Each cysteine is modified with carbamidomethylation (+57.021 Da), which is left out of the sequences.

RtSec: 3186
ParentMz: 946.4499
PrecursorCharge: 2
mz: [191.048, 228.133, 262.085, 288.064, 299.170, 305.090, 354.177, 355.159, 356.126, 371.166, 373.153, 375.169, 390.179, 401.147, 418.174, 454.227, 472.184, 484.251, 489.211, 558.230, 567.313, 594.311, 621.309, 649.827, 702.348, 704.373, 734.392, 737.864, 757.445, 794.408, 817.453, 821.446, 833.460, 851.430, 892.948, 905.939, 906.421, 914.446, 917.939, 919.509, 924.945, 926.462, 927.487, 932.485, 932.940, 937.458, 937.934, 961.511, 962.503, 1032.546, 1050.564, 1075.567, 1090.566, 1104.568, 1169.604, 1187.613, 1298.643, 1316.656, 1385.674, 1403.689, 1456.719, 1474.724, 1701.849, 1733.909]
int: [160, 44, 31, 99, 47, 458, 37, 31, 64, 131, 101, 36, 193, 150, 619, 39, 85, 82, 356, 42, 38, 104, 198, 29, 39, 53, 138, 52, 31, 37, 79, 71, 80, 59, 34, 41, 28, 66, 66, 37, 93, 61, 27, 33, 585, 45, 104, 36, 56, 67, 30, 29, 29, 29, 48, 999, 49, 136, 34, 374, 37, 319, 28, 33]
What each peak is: 1187.613 -> y11, 418.174 -> b3, 305.090 -> b2, 1403.689 -> y13, 489.211 -> b4, 1474.724 -> y14, 621.309 -> y6, 390.179 -> a3, 191.048 -> b1, 401.147 -> b3-17, 734.392 -> y7, 1316.656 -> y12, 371.166 -> y4, 594.311 -> y11^2, 937.934 -> parent-17^2, 288.064 -> b2-17, 472.184 -> b4-17, 484.251 -> y5, 833.460 -> y8, 914.446 -> parent-64^2, 851.430 -> y16^2, 962.503 -> y9, 704.373 -> int(PQEVLH), 737.864 -> y14^2, 1298.643 -> y12-18, 1169.604 -> y11-18, 299.170 -> int(NLA), 228.133 -> int(NL), 558.230 -> b5-18, 454.227 -> int(PQEV), 702.348 -> y13^2, 567.313 -> int(PQEVL), 1456.719 -> y14-18, 794.408 -> y15^2, 354.177 -> b3-64, 1385.674 -> y13-18, 355.159 -> int(EPQ), 1090.566 -> y10, 649.827 -> y12-18^2, 1701.849 -> y16
Candidate: (carb)-M(ox)NLASEPQEVLHIGSAH (99%)
Molecular formula: C79H126N24O28S
Calculated monoisotopic mass: 1890.8894 Da
Mass error: -2.2 ppm
Backbone bonds with an ion: 13 of 16
From protein: PDZ and LIM domain protein 1 (PDLIM1, O00151)
Location: 104-120
Organism: Homo sapiens
Neutral mass: 1890.885 Da
Order taken from the database: G14-H17

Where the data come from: The sample originates from Homo sapiens. Experimental condition: strain: BT-474; material: cultured breast cancer cells; extract: full proteome, hydrophilic strong anion exchange fractionation; fraction: 13. Fragmented using HCD.